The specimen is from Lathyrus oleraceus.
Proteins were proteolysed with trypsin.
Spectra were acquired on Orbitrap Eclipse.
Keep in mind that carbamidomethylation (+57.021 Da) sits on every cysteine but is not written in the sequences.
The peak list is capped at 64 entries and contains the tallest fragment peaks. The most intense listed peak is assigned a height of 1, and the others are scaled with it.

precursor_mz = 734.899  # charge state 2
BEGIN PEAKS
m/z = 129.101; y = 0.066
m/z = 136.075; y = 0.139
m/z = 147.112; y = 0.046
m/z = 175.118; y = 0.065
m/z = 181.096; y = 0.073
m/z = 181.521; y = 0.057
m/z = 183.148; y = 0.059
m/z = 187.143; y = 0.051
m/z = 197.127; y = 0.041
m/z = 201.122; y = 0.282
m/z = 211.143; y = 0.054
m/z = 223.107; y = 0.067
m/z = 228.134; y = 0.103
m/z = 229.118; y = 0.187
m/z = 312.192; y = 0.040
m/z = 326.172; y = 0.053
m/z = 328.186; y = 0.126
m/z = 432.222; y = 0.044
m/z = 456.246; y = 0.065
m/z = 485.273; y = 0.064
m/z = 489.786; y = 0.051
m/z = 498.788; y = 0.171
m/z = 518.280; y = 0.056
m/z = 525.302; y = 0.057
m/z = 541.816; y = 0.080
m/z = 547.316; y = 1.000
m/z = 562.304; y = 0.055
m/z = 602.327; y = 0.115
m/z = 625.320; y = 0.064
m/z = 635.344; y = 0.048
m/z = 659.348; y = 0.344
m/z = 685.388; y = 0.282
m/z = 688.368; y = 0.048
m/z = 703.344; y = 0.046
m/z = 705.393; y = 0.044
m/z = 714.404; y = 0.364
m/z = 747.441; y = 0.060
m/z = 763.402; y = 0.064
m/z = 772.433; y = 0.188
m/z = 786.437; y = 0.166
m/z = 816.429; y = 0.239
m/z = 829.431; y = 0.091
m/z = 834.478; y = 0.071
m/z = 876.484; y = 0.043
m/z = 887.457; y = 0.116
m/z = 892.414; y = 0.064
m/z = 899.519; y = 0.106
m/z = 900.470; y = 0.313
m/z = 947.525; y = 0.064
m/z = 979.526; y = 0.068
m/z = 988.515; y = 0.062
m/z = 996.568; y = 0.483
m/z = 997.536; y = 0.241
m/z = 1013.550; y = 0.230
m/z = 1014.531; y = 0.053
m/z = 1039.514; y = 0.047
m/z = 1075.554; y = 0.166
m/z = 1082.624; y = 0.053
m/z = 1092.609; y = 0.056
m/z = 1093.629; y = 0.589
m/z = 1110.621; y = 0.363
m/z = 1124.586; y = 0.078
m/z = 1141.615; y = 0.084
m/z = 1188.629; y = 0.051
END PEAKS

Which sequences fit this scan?
DLVQIADPVEIEK
Estimated probability: 0.99

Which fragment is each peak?
147.112 -> y1+ +K, 518.280 -> y4+ +EIE, 714.404 -> y6+ +PV, 829.431 -> y7+ +D, 900.470 -> y8+ +A, 1013.550 -> y9+ +I, 1141.615 -> y10+ +Q, 229.118 -> b2+ +DL, 328.186 -> b3+ +V, 456.246 -> b4+ +Q, 129.101 -> y1-H2O+, 1124.586 -> y10-NH3+, 562.304 -> y10-H2O++, 201.122 -> a2+, 326.172 -> PVE internal
Likely co-fragmented peptide: KKFETLSYLPPLTPEQLAK (3+, m/z 735.08): 685.388 -> y6+, 747.441 -> b6+, 786.437 -> y7+, 899.519 -> y8+, 996.568 -> y9+, 997.536 -> b8+, 1093.629 -> y10+, 1110.621 -> b9+